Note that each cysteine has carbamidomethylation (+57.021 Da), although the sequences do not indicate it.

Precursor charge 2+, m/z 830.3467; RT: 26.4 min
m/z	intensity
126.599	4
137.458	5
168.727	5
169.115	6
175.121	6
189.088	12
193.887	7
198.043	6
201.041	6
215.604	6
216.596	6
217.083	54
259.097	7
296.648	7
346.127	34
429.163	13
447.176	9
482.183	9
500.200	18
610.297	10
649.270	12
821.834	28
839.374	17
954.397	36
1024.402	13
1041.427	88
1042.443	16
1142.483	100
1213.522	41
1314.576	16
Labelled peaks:
175.121,y1
610.297,y5
839.374,y7
954.397,y8
1041.427,y9
1142.483,y10
1213.522,y11
1314.576,y12
217.083,b2
346.127,b3
447.176,b4
1024.402,y9-NH3
649.270,y12-NH3++
429.163,b4-H2O
500.200,b5-H2O
189.088,a2
821.834,prec-NH3++
259.097,internal EE
Proposed peptides:
- SEETATSDNDNSYAR: almost certain
Modified residues: none; Elemental formula: C64H98N20O32; Calculated mass: 1658.6656 Da; Precursor mass error: +8.0 ppm; Bond coverage: 9 of 14; From protein: Sprouty-related, EVH1 domain-containing protein 1 (SPRED1, Q7Z699); Residues: 2-16; Taxon: Homo sapiens; Order not fixed by the main ion series: S1-E2, N9-D10, N11-A14

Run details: The analysed material came from Homo sapiens. Proteins were subjected to digestion with trypsin. The fragments were produced by HCD.